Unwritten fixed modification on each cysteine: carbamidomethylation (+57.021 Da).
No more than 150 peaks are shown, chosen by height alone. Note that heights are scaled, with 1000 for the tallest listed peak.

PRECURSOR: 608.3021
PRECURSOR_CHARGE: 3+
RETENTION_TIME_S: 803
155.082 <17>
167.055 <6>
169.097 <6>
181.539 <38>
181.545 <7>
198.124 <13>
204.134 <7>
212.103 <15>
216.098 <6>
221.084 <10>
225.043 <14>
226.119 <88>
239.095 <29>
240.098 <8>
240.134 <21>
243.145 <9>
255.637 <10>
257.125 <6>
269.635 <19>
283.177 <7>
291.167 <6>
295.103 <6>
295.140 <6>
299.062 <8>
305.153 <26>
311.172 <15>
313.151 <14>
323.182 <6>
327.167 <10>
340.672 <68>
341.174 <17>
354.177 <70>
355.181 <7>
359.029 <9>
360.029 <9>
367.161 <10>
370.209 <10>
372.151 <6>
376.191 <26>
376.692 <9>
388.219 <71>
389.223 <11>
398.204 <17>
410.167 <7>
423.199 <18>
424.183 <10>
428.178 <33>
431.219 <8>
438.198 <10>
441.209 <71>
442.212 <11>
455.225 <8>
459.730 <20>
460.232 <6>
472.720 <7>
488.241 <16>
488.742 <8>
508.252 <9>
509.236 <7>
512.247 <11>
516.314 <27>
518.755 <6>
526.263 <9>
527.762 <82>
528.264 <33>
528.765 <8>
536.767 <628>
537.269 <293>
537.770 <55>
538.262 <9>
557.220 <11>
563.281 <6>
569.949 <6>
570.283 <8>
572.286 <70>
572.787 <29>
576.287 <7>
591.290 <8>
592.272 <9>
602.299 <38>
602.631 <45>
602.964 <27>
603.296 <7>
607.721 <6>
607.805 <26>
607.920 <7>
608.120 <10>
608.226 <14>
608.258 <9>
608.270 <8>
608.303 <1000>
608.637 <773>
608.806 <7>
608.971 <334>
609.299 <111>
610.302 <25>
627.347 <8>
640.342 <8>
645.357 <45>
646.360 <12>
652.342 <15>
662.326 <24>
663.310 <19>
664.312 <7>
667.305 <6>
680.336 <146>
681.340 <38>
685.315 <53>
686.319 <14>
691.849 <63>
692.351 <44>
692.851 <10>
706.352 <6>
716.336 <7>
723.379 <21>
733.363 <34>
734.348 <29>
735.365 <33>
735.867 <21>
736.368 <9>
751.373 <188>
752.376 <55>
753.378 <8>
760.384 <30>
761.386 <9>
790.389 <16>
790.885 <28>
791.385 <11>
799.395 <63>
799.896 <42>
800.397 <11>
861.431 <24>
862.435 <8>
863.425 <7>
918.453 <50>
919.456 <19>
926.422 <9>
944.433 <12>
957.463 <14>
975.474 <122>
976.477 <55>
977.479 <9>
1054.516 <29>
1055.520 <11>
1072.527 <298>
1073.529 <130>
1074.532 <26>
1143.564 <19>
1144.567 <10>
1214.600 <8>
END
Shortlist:
  PQQSPAAAPGGTDEKPSGK (0.99)
Chemical formula: C76H123N23O29 | Error: -0.7 ppm | Intensity explained: 88% | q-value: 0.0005 | From protein: 26S proteasome non-ATPase regulatory subunit 2 (PSMD2, Q13200) | Location: 13-31 | Taxon: Homo sapiens | Observed mass: 1821.884 Da
Peaks accounted for:
y_2: 204.134
y_3: 291.167
y_4: 388.219
y_5: 516.314
y_6: 645.357
y_6(2+): 323.182
y_7: 760.384
y_8: 861.431
y_8(2+): 431.219
y_9: 918.453
y_9(2+): 459.730
y_10: 975.474
y_10(2+): 488.241
y_11: 1072.527
y_11(2+): 536.767
y_12: 1143.564
y_12(2+): 572.286
y_13: 1214.600
y_15(2+): 691.849
y_16(2+): 735.365
y_17(2+): 799.395
y_18(2+): 863.425
b_2: 226.119
b_3: 354.177
b_4: 441.209
b_5: 538.262
b_7: 680.336
b_8: 751.373
y_4-18: 370.209
y_6-18: 627.347
y_10-18: 957.463
y_11-18: 1054.516
y_11-18(2+): 527.762
y_12-18(2+): 563.281
y_17-18(2+): 790.389
y_17-17(2+): 790.885
b_4-18: 423.199
b_4-17: 424.183
b_6-18: 591.290
b_6-17: 592.272
b_7-18: 662.326
b_7-17: 663.310
b_8-18: 733.363
b_8-17: 734.348
a_2: 198.124
a_7: 652.342
a_8: 723.379
precursor-18(3+): 602.299
precursor(3+): 608.303
int(PG): 155.082
int(PA): 169.097
int(PGG): 212.103
int(QS): 216.098
int(PAA): 240.134
int(QQ): 257.125
int(QSP-18): 295.140
int(PAAA): 311.172
int(QSP): 313.151
int(SPAA): 327.167
int(PGGTD): 428.178
int(PGGTDE): 557.220
b_3+i: 355.181
y_4+i: 389.223
b_4+i: 442.212
y_9(2+)+i: 460.232
y_10(2+)+i: 488.742
y_11-18(2+)+i: 528.264
y_11-18(2+)+2i: 528.765
y_11(2+)+i: 537.269
y_11(2+)+2i: 537.770
y_12(2+)+i: 572.787
precursor-18(3+)+i: 602.631
precursor-18(3+)+2i: 602.964
precursor-18(3+)+3i: 603.296
precursor(3+)+i: 608.637
precursor(3+)+2i: 608.971
y_6+i: 646.360
b_7-17+i: 664.312
b_7+i: 681.340
y_15(2+)+i: 692.351
y_15(2+)+2i: 692.851
y_16(2+)+i: 735.867
y_16(2+)+2i: 736.368
b_8+i: 752.376
b_8+2i: 753.378
y_7+i: 761.386
y_17-17(2+)+i: 791.385
y_17(2+)+i: 799.896
y_17(2+)+2i: 800.397
y_8+i: 862.435
y_9+i: 919.456
y_10+i: 976.477
y_10+2i: 977.479
y_11-18+i: 1055.520
y_11+i: 1073.529
y_11+2i: 1074.532
y_12+i: 1144.567

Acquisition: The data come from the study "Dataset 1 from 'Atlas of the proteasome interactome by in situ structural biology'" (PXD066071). The specimen is from Homo sapiens. The enzyme used for digestion was trypsin. The spectra were recorded on Orbitrap Eclipse.